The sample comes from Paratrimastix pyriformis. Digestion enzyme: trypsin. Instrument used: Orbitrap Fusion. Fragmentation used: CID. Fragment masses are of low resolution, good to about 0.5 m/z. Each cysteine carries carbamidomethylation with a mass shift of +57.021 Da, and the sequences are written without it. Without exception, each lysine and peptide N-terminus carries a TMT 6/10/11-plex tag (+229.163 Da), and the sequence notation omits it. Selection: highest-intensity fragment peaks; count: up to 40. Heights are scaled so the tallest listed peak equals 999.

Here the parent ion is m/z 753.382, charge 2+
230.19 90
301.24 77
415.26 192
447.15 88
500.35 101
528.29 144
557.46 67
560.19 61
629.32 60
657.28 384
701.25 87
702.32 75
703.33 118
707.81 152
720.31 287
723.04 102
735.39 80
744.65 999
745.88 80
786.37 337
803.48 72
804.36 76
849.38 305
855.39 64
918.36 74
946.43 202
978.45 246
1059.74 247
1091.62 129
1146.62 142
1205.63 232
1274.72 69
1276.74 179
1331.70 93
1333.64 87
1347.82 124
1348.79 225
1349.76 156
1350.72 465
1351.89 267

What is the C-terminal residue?
Arginine (R).

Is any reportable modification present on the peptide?
Negative.

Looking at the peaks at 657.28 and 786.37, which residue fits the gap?
Delta = 129.09; match: glutamate (E) (residue mass 129.04).

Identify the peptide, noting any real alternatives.
ANLEECLSQGR
Certainty: secure, 99%

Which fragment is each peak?
m/z 301.24: b1
m/z 415.26: b2
m/z 447.15: y4
m/z 500.35: a3
m/z 528.29: b3
m/z 560.19: y5
m/z 629.32: a4
m/z 657.28: b4
m/z 703.33: y6-NH3
m/z 720.31: y6
m/z 744.65: precursor-H2O^2
m/z 786.37: b5
m/z 849.38: y7
m/z 918.36: a6
m/z 946.43: b6
m/z 978.45: y8
m/z 1091.62: y9
m/z 1146.62: b8
m/z 1205.63: y10
m/z 1274.72: b9
m/z 1331.70: b10

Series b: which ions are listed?
b1, b2, b3, b4, b5, b6, b8, b9 and b10.

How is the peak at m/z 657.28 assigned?
Ion: b4. m/z: 657.28. Corresponds to the first 4 residues (ANLE), charge 1+.

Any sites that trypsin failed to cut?
The peptide contains none.